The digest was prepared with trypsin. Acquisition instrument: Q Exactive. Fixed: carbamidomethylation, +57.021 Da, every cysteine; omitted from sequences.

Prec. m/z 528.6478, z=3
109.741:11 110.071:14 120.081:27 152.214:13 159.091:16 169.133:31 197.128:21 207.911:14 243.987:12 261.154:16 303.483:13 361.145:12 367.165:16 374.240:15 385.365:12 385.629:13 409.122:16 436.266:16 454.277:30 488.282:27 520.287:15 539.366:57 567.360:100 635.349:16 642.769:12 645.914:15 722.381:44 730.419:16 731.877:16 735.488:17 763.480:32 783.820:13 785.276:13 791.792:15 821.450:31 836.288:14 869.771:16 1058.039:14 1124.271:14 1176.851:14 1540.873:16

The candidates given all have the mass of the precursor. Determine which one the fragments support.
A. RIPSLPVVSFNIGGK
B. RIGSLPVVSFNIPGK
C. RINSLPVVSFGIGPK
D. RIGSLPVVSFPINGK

Answer: A
Match counts for b and y ions: 9 for A, 0 for B, 0 for C and 0 for D.

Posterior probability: 0.99
Labelled peaks: 120.081 is immonium F, 169.133 is internal PV-CO, 197.128 is internal PV, 261.154 is y3, 374.240 is y4, 436.266 is b4-H2O, 454.277 is b4, 488.282 is y5, 539.366 is a5, 567.360 is b5, 635.349 is y6, 722.381 is y7, 735.488 is a7, 763.480 is b7, 821.450 is y8